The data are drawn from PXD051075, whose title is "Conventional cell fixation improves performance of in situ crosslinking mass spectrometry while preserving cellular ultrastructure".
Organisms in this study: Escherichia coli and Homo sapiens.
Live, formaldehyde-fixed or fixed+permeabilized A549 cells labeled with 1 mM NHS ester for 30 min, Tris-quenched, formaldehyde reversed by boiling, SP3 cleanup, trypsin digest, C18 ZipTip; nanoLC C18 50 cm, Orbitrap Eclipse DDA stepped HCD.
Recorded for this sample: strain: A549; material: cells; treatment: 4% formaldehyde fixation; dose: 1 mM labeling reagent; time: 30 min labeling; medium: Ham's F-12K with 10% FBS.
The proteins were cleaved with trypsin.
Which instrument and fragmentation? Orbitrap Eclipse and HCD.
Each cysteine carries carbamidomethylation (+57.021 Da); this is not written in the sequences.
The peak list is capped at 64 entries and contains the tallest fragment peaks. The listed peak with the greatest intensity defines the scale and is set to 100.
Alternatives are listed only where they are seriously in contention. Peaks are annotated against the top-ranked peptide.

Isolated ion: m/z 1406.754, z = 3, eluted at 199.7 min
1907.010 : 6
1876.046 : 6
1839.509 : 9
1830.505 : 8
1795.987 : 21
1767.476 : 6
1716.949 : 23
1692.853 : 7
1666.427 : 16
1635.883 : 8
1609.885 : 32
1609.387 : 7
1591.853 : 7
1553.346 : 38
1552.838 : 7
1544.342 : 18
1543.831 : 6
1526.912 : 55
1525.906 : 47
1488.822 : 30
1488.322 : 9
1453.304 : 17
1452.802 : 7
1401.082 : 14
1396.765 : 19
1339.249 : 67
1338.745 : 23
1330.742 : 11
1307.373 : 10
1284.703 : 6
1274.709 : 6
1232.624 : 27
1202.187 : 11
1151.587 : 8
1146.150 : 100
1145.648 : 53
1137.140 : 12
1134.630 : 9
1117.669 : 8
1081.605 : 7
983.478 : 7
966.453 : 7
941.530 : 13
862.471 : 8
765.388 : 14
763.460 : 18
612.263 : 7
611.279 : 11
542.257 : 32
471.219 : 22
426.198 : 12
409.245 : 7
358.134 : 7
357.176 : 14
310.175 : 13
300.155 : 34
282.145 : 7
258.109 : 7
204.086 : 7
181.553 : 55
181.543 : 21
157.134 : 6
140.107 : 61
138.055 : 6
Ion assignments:
- y2, 310.175
- y3, 409.245
- y7, 862.471
- y12, 1525.906
- y12^2, 763.460
- y19^2, 1145.648
- y20^2, 1202.187
- y22^2, 1338.745
- y24^2, 1452.802
- y25^2, 1488.322
- y26^2, 1552.838
- y27^2, 1609.387
- b2, 300.155
- b3, 357.176
- b4, 471.219
- b5, 542.257
- y19-17^2, 1137.140
- y26-18^2, 1543.831
- y26-17^2, 1544.342
- b2-18, 282.145
- b6-18, 611.279
- b6-17, 612.263
- b10-18, 983.478
- a1, 157.134
- parent-17^3, 1401.082
- internal-DGNA, 358.134
- y19^2+i, 1146.150
- y22^2+i, 1339.249
- y24^2+i, 1453.304
- y25^2+i, 1488.822
- y12+i, 1526.912
Top hit: K(+56.03)DGNASGTTLLEALDCILPPTRPTDK(+56.03)PLRLPLQDVYK (30%); or (+56.03)-KDGNASGTTLLEALDCILPPTRPTDK(+56.03)PLRLPLQDVYK (5%)
The peaks do not settle the modification site.